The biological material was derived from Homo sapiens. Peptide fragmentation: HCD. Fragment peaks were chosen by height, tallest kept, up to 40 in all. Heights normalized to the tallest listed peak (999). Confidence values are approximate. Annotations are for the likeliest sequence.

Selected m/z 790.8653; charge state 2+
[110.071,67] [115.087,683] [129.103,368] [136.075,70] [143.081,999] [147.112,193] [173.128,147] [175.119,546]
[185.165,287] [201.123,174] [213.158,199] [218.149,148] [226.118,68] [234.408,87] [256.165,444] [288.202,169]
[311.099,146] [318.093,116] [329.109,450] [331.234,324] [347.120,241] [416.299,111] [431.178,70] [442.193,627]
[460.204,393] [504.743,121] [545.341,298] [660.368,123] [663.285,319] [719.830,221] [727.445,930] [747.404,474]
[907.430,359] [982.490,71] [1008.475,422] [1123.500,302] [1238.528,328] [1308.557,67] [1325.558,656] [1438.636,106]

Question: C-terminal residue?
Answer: Arginine [R].

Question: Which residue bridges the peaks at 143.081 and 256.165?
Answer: A difference of 113.084 is observed; it matches leucine or isoleucine (L/I), residue mass 113.084.

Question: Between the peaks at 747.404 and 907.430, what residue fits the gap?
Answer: Between the peaks lies a gap of 160.026, matching cysteine (C) with carbamidomethylation, for which the residue mass is 160.031.

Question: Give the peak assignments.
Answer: 115.09 -> a1; 143.08 -> b1; 173.13 -> internal LS-CO; 175.12 -> y1; 201.12 -> internal LS; 256.17 -> b2; 288.20 -> y2; 318.09 -> internal SDD; 416.30 -> y3; 431.18 -> internal LSDD; 460.20 -> internal SDEK; 504.74 -> y8^2; 545.34 -> y4; 660.37 -> y5; 663.29 -> y11^2; 719.83 -> y12^2; 747.40 -> y6; 907.43 -> y7; 1008.48 -> y8; 1123.50 -> y9; 1238.53 -> y10; 1325.56 -> y11; 1438.64 -> y12

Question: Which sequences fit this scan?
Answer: (+43.01)-VLSDDTC(+57.02)SDEKIR 0.99

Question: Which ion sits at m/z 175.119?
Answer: At m/z 175.119 the ion is y1, which denotes the last residue (R), charge 1+.

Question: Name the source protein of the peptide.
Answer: Transitional endoplasmic reticulum ATPase (VCP, P55072), residues 71 to 83.